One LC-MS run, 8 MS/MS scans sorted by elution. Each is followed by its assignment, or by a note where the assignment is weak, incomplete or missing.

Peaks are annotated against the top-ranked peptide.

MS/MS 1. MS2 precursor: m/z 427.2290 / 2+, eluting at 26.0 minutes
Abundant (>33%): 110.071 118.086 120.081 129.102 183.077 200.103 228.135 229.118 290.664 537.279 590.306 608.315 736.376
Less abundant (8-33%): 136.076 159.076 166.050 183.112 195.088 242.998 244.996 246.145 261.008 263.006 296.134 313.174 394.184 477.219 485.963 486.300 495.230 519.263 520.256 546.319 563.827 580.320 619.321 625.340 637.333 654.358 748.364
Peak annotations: 110.07: imm(H), 118.09: y1, 183.08: b2-NH3, 195.09: int(GH), 200.10: b2, 228.14: y2-H2O, 229.12: y2-NH3, 246.15: y2, 296.13: int(GHT), 394.18: b4, 477.22: b5-H2O, 495.23: b5, 580.32: a6, 590.31: b6-H2O, 608.32: b6, 637.33: y6-NH3, 654.36: y6, 736.38: b7
Peptide call: AQGHTLQV
How sure: good
Modifications: none | Elemental formula: C36H60N12O12 | Precursor error: -2.2 ppm | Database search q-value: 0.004 | Observed mass: 852.443 Da

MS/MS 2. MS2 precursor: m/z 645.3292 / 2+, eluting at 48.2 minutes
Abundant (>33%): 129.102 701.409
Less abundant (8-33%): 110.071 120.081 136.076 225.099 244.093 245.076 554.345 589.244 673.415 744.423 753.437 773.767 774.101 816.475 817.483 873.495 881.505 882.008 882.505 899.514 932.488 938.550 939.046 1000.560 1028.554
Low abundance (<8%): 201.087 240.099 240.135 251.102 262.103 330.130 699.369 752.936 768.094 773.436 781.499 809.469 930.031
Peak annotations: 120.08: imm(F), 244.09: y2-H2O, 245.08: y2-NH3, 262.10: y2, 554.35: b6, 589.24: y5, 673.42: a7, 701.41: b7, 881.51: b9-H2O, 899.51: b9, 1000.56: a10, 1028.55: b10
Peptide call: RVGIGAFPTEQD
How sure: good
Modifications: none | Elemental formula: C56H88N16O19 | Precursor error: +2.1 ppm | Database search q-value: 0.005 | Observed mass: 1288.644 Da

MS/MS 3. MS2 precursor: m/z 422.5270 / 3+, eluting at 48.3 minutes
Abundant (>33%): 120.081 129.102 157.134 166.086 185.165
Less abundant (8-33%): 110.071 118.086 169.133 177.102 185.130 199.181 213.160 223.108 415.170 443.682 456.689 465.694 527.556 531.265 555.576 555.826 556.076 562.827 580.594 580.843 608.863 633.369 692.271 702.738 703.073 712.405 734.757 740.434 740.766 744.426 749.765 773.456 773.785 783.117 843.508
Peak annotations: 110.07: imm(H), 120.08: imm(F), 166.09: y1, 223.11: y2, 415.17: b7²⁺, 456.69: b8-H2O²⁺, 465.69: b8²⁺, 692.27: b6
Peptide call: KMGEDMHTIGF
How sure: firm
Modifications: none | Elemental formula: C54H84N14O17S2 | Precursor error: +0.9 ppm | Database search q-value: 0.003 | Observed mass: 1264.559 Da

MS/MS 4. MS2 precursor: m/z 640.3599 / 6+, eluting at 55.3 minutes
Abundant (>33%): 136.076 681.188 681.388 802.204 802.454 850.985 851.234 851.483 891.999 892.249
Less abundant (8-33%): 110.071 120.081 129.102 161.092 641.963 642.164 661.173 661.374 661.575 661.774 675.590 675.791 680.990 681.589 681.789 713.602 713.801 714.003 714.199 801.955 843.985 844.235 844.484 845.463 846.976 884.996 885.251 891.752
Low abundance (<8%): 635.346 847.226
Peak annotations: no ion series assigned
Peptide call: unknown
Observed mass: 3836.116 Da

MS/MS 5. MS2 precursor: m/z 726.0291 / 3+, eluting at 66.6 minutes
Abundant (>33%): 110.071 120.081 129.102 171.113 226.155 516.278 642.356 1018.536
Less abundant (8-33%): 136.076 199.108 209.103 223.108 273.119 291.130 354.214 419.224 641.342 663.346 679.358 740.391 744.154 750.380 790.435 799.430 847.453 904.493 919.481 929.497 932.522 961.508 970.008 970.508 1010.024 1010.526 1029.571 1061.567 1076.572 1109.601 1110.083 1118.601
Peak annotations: 120.08: imm(F), 136.08: imm(Y), 223.11: a2, 642.36: y6, 929.50: y9, 970.51: b17-H2O²⁺, 1076.57: y10
Peptide call: SYYMIGEQKFSSLPLGREA
How sure: tentative
Observed mass: 2175.065 Da

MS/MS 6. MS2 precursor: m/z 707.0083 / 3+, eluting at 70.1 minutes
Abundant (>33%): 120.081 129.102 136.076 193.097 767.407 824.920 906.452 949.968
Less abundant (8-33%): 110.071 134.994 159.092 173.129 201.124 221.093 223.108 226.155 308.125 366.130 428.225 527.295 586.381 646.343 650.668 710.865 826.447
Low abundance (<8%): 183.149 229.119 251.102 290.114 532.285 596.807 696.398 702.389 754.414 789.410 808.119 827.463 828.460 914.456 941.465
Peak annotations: 136.08: imm(Y), 193.10: a2, 201.12: int(DL-CO), 221.09: b2, 223.11: int(YS-CO), 229.12: int(DL), 251.10: int(YS), 290.11: b3-H2O, 308.13: b3, 366.13: int(SYD), 532.29: y9²⁺, 586.38: y5, 596.81: y10²⁺, 646.34: y11²⁺, 710.87: y12²⁺, 767.41: y13²⁺, 824.92: y14²⁺, 906.45: y15²⁺, 949.97: y16²⁺
Peptide call: GYSYDLEVEQAYDLARRA
How sure: firm
Modifications: none | Elemental formula: C93H139N25O32 | Precursor error: +0.6 ppm | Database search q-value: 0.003 | Observed mass: 2118.003 Da

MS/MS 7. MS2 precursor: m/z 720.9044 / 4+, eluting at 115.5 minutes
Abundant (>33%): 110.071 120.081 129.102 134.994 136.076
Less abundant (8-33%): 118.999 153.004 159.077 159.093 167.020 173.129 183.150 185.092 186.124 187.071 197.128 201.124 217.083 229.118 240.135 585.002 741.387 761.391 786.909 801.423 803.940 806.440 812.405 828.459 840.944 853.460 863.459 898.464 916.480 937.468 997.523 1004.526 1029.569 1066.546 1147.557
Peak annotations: no ion series assigned
Peptide call: not identified
Observed mass: 2879.588 Da

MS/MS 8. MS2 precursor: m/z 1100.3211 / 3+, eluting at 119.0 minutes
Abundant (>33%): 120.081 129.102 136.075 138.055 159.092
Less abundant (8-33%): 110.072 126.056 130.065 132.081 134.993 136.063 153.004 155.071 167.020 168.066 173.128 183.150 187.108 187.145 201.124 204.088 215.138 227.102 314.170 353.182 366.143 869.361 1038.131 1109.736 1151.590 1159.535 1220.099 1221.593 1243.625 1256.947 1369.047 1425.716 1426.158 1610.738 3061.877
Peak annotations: no ion series assigned
Peptide call: unidentified
Observed mass: 3297.941 Da

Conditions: Organisms in this study: Escherichia coli and Homo sapiens. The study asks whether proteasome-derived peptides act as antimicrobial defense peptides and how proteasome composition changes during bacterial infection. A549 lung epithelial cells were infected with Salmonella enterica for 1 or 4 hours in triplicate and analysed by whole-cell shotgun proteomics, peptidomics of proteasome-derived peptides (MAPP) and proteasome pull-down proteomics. A549 cells infected with Salmonella enterica; MAPP proteasome-peptide isolation, proteasome pull-down and whole-cell extract; trypsin digestion for shotgun; label-free LC-MS/MS on Orbitrap Exploris 480. Recorded for this sample: strain: A549; material: cells. Peptides analyzed as is, no protease digest. MS/MS on Orbitrap Exploris 480, fragmentation by HCD.